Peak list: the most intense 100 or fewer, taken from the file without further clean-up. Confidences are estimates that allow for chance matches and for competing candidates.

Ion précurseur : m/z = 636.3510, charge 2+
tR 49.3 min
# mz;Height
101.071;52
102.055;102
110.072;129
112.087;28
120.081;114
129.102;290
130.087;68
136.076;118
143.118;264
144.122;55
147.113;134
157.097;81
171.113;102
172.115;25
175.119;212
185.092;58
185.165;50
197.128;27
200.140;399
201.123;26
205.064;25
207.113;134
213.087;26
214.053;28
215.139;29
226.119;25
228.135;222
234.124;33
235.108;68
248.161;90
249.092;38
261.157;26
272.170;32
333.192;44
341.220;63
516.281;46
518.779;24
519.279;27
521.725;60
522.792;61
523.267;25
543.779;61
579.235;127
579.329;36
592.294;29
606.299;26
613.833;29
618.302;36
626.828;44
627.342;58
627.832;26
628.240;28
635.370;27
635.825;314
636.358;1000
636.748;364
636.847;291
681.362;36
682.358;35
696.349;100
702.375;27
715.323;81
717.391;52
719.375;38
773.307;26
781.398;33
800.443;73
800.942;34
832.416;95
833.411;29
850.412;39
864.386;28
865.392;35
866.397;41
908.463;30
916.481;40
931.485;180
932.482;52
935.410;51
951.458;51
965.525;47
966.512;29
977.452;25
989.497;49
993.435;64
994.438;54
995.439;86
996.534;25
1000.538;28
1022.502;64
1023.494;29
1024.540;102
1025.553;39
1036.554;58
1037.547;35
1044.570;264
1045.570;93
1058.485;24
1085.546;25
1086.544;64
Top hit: (cam)-GLLVDRPSETK
ID confidence: 85%
Alternatives: something unlisted (prob. 15%)
Modified residues: carbamidomethylation on the N-terminus
Elemental formula: C54H94N16O19
Theoretical neutral mass: 1270.6881 Da
Precursor mass error: -0.5 ppm
Bonds covered: 7 of 10
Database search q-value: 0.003
Protein match: Apoptotic chromatin condensation inducer in the nucleus (ACIN1, Q9UKV3)
Position in protein: 1097-1107
Protein's organism: Homo sapiens
Fragment assignments: a2 200.14, y1-H2O 129.10, y9 1044.57, b2 228.14, y8 931.49, y1 147.11, immonium E 102.06, b9 1024.54, y7 832.42, y9 13C 1045.57, y2 248.16, y1-NH3 130.09, b3 341.22, y9^2 522.79, prec-H2O^2 627.34, y8 13C 932.48, y6 717.39, y10^2 579.33, y7 13C 833.41, immonium R-NH3 112.09

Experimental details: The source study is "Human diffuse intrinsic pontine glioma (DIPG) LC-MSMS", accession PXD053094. Species sampled: Homo sapiens. Sample conditions: material: anti-Flag immunoprecipitate from whole-cell lysate; extract: Flag affinity pull-down, SDS-PAGE gel bands. The enzyme used for digestion was trypsin. The mass spectrometer used was Q Exactive HF, with HCD as the fragmentation method.